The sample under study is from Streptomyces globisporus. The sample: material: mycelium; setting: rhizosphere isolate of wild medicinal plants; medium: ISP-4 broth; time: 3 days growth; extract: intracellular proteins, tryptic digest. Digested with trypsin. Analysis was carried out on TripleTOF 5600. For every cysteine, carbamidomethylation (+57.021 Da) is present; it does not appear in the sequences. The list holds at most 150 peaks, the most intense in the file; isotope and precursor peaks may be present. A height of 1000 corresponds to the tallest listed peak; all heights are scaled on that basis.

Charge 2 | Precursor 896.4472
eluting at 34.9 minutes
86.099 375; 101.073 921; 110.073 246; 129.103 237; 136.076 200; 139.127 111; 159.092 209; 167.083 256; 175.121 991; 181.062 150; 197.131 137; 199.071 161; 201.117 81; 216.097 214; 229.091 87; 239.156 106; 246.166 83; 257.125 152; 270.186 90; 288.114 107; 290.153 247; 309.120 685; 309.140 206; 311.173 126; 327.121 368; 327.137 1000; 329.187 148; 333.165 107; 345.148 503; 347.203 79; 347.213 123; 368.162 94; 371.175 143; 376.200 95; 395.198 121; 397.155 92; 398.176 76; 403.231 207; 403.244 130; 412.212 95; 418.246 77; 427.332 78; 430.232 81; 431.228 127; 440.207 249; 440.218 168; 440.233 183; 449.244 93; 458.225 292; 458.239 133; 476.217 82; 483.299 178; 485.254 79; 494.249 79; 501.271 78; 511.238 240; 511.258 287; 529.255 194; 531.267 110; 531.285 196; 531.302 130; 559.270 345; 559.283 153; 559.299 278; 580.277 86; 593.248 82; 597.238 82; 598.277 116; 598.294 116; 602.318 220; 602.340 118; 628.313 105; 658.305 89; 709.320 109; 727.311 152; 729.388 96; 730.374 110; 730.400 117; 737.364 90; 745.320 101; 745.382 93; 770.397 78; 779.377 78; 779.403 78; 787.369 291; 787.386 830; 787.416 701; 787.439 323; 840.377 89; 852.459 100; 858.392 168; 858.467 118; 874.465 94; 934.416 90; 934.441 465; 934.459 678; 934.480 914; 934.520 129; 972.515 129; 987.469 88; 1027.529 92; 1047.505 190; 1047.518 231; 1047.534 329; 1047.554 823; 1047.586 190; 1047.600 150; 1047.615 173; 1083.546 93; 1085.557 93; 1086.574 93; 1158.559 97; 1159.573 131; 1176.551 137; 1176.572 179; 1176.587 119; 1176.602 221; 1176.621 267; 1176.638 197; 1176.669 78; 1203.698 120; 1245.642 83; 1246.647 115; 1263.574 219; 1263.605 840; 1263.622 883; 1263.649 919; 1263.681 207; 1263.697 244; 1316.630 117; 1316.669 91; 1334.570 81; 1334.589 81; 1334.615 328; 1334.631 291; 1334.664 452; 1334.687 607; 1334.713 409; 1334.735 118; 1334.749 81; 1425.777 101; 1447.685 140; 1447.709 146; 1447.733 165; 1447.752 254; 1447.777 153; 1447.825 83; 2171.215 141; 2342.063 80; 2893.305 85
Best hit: ESQLASELFGQAQLDR
Chance of being right: 0.99
Next best: none in contention
Chemical formula: C76H122N22O28; Calculated mass: 1790.8799 Da; Mass error: -0.0 ppm; Explained intensity: 27%; Protein match: Glutamate synthase [NADPH] large chain (EC) (SGL43_01120, A0ABM9GRP8); Protein positions: 263-278; Species: Streptomyces globisporus; Observed mass: 1790.880 Da; Order not shown by the fragments: E1-Q3, L14-D15
Peak labels: 175.121 [y1], 403.231 [y3], 531.285 [y4], 602.318 [y5], 730.374 [y6], 787.416 [y7], 934.480 [y8], 1047.554 [y9], 1176.602 [y10], 1263.622 [y11], 1334.664 [y12], 1447.752 [y13], 458.225 [b4], 529.255 [b5], 745.320 [b7], 1159.573 [y10-NH3], 1245.642 [y11-H2O], 1316.669 [y12-H2O], 779.403 [y14-H2O++], 199.071 [b2-H2O], 440.218 [b4-H2O], 511.258 [b5-H2O], 598.277 [b6-H2O], 727.311 [b7-H2O], 987.469 [b9-H2O], 430.232 [a4], 257.125 [int GQA], 86.099 [imm. L/I], 1246.647 [y11-H2O iso1]